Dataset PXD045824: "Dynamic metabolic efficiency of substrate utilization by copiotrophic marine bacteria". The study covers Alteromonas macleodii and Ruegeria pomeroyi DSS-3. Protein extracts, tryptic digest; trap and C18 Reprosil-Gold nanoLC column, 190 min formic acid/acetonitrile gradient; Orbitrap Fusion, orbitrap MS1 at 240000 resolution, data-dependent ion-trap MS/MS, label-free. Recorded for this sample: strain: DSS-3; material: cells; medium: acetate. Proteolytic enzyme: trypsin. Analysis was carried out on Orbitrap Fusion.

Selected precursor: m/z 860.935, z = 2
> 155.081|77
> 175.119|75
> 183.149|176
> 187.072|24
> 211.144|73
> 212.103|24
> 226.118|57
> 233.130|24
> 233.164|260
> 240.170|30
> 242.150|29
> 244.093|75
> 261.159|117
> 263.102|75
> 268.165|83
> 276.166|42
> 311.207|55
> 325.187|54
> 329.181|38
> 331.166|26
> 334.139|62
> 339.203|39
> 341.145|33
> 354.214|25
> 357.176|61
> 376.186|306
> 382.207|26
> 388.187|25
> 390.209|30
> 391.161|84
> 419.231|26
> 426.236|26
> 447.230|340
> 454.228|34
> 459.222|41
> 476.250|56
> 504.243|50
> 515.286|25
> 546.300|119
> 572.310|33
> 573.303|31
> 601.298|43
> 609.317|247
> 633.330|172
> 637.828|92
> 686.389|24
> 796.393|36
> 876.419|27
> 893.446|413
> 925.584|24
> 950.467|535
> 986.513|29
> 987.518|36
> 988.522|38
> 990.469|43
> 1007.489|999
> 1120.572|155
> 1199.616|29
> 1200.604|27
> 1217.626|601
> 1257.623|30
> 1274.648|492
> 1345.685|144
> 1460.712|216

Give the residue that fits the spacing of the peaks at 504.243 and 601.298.
For a gap of 97.055, the match is proline (P), with residue mass 97.053.

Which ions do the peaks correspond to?
ion	m/z
y1 +R	175.119
y2 +T	276.166
y3 +N	390.209
y5 +VG	546.300
y6 +S	633.330
y7 +Y	796.393
y8 +P	893.446
y9 +G	950.467
y10 +G	1007.489
y11 +L	1120.572
y12 +P	1217.626
y12^2	609.317
y13^2 +G	637.828
y14 +A	1345.685
y15 +D	1460.712
b2 +IF	261.159
b3 +D	376.186
b5 +AG	504.243
b6 +P	601.298
b13	1274.648
y8-17	876.419
y10-17	990.469
y12-18	1199.616
y12-17	1200.604
y13-17	1257.623
a2	233.164
a5	476.250
a6	573.303
internal-GP	155.081
internal-PL-28	183.149
internal-DA	187.072
internal-PL	211.144
internal-GGP	212.103
internal-AGP	226.118
internal-DAG	244.093
internal-FD	263.102
internal-GPL	268.165
internal-GPLG	325.187
internal-FDA	334.139
internal-AGPL	339.203
internal-DAGP	341.145
internal-FDAG	391.161

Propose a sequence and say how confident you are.
IFDAGPLGGPYSVGNTR
Confidence: almost certain, 99%

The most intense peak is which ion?
m/z 1007.489 represents y10, namely the last 10 residues (GGPYSVGNTR), charge 1+.

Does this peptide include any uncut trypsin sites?
No site was missed.